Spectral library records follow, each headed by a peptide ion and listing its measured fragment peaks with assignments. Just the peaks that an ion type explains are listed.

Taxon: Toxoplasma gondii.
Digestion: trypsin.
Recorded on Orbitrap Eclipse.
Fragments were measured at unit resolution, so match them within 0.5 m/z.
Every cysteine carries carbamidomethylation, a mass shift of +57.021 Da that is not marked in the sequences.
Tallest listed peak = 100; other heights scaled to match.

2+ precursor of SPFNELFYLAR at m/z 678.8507
120.11 100 F immonium
136.11 84 Y immonium
157.09 42 a2
175.10 35 y1
185.11 47 b2
359.25 22 y3
446.37 19 b4
522.35 34 y4
575.31 18 b5
635.43 26 y10(2+)
669.48 78 y5
688.55 19 b6
782.53 51 y6
783.52 21 y6 13C
911.42 94 y7
912.54 33 y7 13C
1025.67 67 y8
1026.61 47 y8 13C
1172.73 46 y9
1173.71 33 y9 13C
Confidence: almost certain

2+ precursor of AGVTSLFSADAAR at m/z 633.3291
86.23 22 L/I immonium
120.11 18 F immonium
129.10 27 b2
175.13 29 y1
228.09 16 b3
311.18 15 b4-H2O
317.20 14 y3
329.16 20 b4
414.28 21 y4-H2O
432.33 21 y4
503.36 26 y5
590.43 45 y6
591.52 13 y6 13C
624.59 17 prec-H2O(2+)
719.44 14 y7-H2O
737.47 100 y7
738.46 48 y7 13C
850.59 28 y8
937.66 48 y9
938.53 15 y9 13C
1038.67 44 y10
1039.67 23 y10 13C
Confidence: almost certain

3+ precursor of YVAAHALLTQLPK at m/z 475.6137
110.00 24 H immonium
129.11 22 y1-H2O
136.10 100 Y immonium
147.12 24 y1
235.10 40 a2
244.21 46 y2
263.33 31 b2
510.83 24 y9(2+)
546.58 12 y10(2+)
586.40 13 y5
613.55 12 b6
699.47 13 y6
812.61 15 y7
883.65 11 y8
Confidence: almost certain